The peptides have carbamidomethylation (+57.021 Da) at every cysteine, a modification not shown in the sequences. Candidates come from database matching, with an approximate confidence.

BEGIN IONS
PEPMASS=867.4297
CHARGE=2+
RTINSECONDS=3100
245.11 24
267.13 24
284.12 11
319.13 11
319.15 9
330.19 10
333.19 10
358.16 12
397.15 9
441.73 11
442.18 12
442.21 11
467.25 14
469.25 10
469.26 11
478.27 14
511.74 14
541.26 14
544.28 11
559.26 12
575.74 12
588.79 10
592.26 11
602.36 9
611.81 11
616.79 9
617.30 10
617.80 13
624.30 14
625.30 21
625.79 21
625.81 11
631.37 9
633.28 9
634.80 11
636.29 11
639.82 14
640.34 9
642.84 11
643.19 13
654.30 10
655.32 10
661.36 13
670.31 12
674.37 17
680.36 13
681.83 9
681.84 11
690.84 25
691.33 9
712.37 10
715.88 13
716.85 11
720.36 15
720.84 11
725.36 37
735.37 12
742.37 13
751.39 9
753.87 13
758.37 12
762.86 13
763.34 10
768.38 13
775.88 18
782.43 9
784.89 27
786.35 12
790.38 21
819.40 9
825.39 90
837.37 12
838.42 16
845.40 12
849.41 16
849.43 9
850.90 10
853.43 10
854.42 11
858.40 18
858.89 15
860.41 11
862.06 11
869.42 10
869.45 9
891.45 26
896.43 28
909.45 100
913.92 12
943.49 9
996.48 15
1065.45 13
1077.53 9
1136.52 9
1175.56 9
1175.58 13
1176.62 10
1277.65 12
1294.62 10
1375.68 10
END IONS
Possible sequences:
* IFHAPNASAPSSSLSTF - 0.99
PTMs: none | Explained intensity: 34% | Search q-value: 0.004 | Protein: Activity-dependent neuroprotector homeobox protein (ADNP, Q9H2P0) | Organism: Homo sapiens | Neutral mass: 1732.845 Da | Specificity: one end was not made by the enzyme
Labelled peaks: {"267.13": "y(2)", "467.25": "y(4)", "469.25": "b(4)", "625.30": "b(13)-H2O²⁺", "625.79": "b(13)-NH3²⁺", "680.36": "b(6)", "681.84": "b(14)-H2O²⁺", "690.84": "b(14)²⁺", "725.36": "b(15)-H2O²⁺", "751.39": "b(7)", "775.88": "b(16)-H2O²⁺", "784.89": "b(16)²⁺", "825.39": "y(8)", "838.42": "b(8)", "891.45": "b(9)-H2O", "896.43": "y(9)", "909.45": "b(9)"}

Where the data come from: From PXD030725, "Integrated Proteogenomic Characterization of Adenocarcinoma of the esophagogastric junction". Biological source: Homo sapiens. Recorded for this sample: material: esophagogastric junction tissue. Proteins were digested with trypsin. The mass spectrometer used for acquisition was autoflex.